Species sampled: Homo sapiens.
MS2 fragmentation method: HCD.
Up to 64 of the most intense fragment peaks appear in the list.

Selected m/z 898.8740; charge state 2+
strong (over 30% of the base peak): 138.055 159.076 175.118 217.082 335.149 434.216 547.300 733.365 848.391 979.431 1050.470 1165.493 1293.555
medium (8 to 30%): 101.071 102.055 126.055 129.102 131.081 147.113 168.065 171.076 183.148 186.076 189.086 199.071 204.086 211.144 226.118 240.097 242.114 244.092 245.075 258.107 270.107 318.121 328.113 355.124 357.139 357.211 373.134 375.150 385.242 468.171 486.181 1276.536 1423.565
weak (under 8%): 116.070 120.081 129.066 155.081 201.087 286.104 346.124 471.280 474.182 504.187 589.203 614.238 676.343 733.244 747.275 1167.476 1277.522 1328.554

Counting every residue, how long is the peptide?
16 amino acid residues.

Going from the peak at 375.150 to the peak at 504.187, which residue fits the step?
That is a gap of 129.037, so it matches glutamate (E) (residue mass 129.043).

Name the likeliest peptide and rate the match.
ASTDEQDAMDGELVC[Carbamidomethyl]R
Chance of being right: 99%

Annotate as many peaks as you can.
101.071 [imm. Q], 102.055 [imm. E], 131.081 [a2], 159.076 [b2], 171.076 [int ST-H2O], 175.118 [y1], 189.086 [int ST], 199.071 [int TD-H2O], 217.082 [int TD], 240.097 [int EQ-H2O], 242.114 [b3-H2O], 244.092 [int QD], 245.075 [int DE], 258.107 [int EQ], 318.121 [y2-NH3], 328.113 [int TDE-H2O], 335.149 [y2], 346.124 [int TDE], 355.124 [int DEQ-H2O], 357.139 [b4-H2O], 373.134 [int DEQ], 375.150 [b4], 434.216 [y3], 474.182 [int TDEQ], 486.181 [b5-H2O], 504.187 [b5], 547.300 [y4], 614.238 [b6-H2O], 676.343 [y5], 733.365 [y6], 747.275 [b7], 848.391 [y7], 979.431 [y8], 1050.470 [y9], 1165.493 [y10], 1276.536 [y11-NH3], 1293.555 [y11]

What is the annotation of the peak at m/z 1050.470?
m/z 1050.470 represents y9, namely the last 9 residues (AMDGELVCR), charge 1+.